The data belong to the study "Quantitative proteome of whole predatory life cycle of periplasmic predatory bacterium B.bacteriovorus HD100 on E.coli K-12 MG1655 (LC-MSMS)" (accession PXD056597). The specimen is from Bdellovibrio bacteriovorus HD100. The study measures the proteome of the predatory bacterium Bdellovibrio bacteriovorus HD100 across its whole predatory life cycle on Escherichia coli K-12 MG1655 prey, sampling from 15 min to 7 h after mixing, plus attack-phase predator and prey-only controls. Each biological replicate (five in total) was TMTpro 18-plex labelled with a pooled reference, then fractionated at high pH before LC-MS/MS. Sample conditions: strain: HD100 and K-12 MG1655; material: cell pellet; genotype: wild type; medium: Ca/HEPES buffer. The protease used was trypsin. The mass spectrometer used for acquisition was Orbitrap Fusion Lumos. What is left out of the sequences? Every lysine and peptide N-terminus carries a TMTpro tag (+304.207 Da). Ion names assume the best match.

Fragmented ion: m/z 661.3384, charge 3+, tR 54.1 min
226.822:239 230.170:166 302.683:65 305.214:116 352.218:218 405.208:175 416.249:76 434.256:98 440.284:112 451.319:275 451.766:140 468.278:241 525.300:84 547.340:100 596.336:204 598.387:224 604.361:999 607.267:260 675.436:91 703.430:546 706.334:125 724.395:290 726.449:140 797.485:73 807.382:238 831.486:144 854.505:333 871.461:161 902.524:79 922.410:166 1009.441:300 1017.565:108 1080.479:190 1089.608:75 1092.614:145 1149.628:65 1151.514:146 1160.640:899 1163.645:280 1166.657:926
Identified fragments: 405.208 (y3), 607.267 (y5), 706.334 (y6), 807.382 (y7), 922.410 (y8), 1009.441 (y9), 1080.479 (y10), 1151.514 (y11), 434.256 (b1), 547.340 (b2), 604.361 (b3), 703.430 (b4), 831.486 (b5), 902.524 (b6), 675.436 (a4), 305.214 (intact tag)
Call: ELGVQAASDTVSDTER (99%)
Formula: C75[13C]7H137N21[15N]2O33 | Precursor mass error: +0.5 ppm | Explained intensity: 41% | Bond coverage: 12 of 15 | Measured neutral mass: 1980.993 Da